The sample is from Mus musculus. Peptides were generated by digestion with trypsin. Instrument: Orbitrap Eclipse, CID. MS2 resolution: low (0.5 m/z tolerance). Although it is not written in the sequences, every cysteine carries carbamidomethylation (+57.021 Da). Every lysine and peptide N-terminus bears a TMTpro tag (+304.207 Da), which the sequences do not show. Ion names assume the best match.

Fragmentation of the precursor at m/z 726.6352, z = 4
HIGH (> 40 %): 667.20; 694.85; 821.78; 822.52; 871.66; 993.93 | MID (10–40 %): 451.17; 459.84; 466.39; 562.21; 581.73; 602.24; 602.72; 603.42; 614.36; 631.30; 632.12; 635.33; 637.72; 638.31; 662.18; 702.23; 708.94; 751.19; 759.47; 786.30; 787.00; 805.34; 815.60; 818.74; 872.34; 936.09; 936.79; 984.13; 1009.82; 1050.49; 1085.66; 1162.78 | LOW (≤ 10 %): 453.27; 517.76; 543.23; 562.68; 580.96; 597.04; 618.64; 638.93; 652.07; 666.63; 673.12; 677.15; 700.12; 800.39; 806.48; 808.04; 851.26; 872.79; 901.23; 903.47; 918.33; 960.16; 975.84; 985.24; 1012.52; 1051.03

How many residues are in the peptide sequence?
The peptide is 25 residues long.

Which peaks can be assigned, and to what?
466.39	y4
637.72	y12++
694.85	y13++ +I
751.19	y14++ +L
786.30	y15++ +A
821.78	y16++ +A
871.66	y17++ +V
936.09	y18++ +E
993.93	y19++ +D
562.21	b3 +GSL
805.34	b5 +DQ
815.60	b13++
851.26	b14++ +A

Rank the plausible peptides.
GSLDQLDEVAALIAATVHDVDHPGR (prob. 0.99)

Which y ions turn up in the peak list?
y4, y12, y13, y14, y15, y16, y17, y18 and y19.

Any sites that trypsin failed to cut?
None were missed.

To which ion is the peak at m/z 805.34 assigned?
m/z 805.34 is assigned as b5, that is, the first 5 residues (GSLDQ), charge 1+.